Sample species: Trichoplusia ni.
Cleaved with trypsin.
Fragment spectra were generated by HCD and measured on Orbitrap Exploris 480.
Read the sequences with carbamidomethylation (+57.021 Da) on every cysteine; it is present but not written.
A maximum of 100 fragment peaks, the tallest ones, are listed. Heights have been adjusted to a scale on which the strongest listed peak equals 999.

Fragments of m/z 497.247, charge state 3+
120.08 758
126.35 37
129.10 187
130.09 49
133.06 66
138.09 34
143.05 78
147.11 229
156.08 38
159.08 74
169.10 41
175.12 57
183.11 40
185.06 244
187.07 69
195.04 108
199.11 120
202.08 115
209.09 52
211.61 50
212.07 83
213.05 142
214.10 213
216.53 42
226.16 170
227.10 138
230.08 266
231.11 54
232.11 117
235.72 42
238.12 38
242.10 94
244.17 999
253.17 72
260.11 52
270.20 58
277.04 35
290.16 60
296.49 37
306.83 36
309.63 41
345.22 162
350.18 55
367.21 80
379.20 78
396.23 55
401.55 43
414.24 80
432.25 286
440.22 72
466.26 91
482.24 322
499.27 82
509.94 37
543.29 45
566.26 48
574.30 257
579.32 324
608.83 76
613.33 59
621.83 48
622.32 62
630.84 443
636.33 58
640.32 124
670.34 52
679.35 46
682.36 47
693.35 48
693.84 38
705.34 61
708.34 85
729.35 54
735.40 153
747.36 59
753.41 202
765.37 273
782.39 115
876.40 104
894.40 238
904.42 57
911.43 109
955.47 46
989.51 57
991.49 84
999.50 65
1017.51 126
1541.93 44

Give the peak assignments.
244.17 y2, 120.08 immonium F, 630.84 y11^2, 579.32 y5, 482.24 b4-NH3, 432.25 y4, 765.37 b7-NH3, 230.08 b2, 574.30 y10^2, 894.40 b8-NH3, 147.11 y1, 129.10 y1-H2O, 226.16 y2-H2O, 345.22 y3, 213.05 b2-NH3, 227.10 internal PE, 199.11 internal TP, 202.08 a2, 782.39 b7, 911.43 b8, 708.34 b6-NH3, 991.49 y9, 212.07 b2-H2O, 499.27 b4, 414.24 y4-H2O, 159.08 internal EG-CO, 187.07 internal EG, 622.32 y11-NH3^2, 290.16 y5^2, 270.20 internal LR, 209.09 internal PE-H2O, 130.09 y1-NH3, 621.83 y11-H2O^2, 679.35 y12-NH3^2

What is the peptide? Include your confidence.
DNLRPEGEFSTPK
Assignment confidence: confident

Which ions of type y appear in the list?
y1, y2, y3, y4, y5, y9, y10 and y11.

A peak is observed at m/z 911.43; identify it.
m/z: 911.43 | Ion: b8 | Description: the first 8 residues (DNLRPEGE), charge 1+

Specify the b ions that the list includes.
b2, b4, b7 and b8.